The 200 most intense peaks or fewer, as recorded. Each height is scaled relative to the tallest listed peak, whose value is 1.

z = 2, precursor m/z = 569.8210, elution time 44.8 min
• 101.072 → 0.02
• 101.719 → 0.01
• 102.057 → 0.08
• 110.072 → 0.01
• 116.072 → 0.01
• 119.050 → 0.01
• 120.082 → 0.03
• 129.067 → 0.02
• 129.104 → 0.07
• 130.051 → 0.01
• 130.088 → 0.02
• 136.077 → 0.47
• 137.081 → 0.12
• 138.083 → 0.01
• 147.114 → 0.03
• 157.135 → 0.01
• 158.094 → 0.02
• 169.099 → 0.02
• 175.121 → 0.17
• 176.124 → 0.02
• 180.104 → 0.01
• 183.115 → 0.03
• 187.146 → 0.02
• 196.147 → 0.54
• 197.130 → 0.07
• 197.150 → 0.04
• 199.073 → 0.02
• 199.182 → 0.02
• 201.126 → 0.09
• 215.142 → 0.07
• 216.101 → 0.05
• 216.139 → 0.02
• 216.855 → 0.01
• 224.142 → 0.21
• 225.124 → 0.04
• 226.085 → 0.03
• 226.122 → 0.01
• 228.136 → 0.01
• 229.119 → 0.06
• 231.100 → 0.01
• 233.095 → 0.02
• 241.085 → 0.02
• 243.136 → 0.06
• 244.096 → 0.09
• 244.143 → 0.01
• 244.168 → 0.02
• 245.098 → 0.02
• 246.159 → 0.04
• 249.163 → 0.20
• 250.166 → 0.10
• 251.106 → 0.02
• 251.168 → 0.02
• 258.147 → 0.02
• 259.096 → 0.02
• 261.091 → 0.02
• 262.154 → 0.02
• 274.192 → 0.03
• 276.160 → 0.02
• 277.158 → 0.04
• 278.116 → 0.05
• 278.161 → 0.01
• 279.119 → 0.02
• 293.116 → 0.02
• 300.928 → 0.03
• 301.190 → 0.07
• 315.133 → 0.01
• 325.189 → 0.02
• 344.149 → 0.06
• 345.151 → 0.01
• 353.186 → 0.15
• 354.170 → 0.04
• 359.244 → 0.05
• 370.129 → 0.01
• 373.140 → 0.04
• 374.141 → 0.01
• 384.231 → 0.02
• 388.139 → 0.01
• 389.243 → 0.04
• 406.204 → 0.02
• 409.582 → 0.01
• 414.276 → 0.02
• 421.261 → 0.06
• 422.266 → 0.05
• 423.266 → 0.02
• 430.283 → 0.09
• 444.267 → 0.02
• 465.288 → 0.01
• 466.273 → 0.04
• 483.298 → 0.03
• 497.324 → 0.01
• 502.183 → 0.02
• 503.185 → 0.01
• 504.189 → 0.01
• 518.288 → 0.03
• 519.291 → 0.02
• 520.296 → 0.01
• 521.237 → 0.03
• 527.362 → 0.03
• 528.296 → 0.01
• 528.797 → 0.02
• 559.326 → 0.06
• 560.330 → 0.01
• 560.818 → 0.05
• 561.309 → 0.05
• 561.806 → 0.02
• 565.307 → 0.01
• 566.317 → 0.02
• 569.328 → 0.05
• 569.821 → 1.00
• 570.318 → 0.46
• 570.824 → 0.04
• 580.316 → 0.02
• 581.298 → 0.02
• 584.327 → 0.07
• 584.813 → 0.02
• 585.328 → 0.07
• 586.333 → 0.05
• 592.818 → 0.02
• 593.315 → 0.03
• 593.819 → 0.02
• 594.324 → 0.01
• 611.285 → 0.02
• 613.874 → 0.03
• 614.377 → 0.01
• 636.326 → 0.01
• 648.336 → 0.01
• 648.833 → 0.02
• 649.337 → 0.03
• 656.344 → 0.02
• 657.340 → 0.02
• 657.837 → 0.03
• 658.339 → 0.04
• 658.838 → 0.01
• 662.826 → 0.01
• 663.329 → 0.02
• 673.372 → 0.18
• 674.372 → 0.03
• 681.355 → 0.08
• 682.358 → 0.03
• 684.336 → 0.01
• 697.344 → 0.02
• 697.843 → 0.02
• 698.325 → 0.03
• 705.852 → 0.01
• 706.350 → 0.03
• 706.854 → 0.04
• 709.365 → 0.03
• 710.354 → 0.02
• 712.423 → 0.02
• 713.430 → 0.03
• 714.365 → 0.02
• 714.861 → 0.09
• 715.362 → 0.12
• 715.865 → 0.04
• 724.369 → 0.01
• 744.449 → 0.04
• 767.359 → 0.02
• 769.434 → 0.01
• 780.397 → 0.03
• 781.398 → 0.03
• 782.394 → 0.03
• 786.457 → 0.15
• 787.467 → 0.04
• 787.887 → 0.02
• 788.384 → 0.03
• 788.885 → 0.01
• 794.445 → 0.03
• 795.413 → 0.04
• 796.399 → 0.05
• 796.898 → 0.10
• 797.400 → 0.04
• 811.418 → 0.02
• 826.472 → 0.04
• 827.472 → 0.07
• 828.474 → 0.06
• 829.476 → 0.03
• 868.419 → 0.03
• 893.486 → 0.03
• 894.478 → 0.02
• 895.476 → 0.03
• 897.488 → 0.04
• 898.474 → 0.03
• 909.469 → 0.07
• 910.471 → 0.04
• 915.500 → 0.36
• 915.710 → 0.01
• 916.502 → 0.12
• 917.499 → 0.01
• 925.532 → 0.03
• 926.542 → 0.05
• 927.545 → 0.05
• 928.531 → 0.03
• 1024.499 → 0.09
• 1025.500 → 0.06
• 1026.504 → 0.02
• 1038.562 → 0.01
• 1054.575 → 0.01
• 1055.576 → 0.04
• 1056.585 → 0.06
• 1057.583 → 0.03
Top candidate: no confident match
Neutral mass: 1137.627 Da

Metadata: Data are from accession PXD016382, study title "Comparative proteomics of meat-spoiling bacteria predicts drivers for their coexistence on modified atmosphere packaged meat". Sample details: material: bacterial cells; medium: meat simulation medium; time: exponential growth phase. Proteins were subjected to digestion with trypsin. Peptides were fragmented with HCD and the spectra were recorded on Q Exactive HF-X.